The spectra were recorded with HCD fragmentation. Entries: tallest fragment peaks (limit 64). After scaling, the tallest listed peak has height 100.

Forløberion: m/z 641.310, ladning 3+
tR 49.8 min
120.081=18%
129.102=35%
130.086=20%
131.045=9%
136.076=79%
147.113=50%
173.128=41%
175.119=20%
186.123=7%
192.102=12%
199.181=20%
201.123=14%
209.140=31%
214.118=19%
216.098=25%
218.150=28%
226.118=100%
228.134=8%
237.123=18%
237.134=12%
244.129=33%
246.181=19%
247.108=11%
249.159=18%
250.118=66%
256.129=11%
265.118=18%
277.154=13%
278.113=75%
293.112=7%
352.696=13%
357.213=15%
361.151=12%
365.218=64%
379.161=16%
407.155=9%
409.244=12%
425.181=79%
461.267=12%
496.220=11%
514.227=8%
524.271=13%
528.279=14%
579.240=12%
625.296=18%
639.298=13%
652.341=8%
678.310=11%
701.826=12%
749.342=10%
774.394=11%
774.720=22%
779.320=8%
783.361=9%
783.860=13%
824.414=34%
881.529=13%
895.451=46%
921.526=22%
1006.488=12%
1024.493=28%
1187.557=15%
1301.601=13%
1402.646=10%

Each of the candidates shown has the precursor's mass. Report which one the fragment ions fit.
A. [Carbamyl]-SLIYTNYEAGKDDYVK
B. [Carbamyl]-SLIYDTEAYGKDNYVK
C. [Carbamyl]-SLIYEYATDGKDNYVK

Selected: A, [Carbamyl]-SLIYTNYEAGKDDYVK.

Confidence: 99%
Peak assignments: b2-H2O = 226.118; Y immonium = 136.076; y1 = 147.113; y8 = 895.451; y1-H2O = 129.102; y7 = 824.414; b2 = 244.129; y9 = 1024.493; y1-NH3 = 130.086; y2 = 246.181; int. YTN = 379.161; b3 = 357.213; y10 = 1187.557; y5 = 639.298; y11 = 1301.601; y4 = 524.271; y13 2+ isotope = 783.860; int. YTN-H2O = 361.151; y3 = 409.244; y12 2+ = 701.826; y9-H2O = 1006.488; y12 = 1402.646; int. NYE = 407.155; y13 2+ = 783.361; b1 = 131.045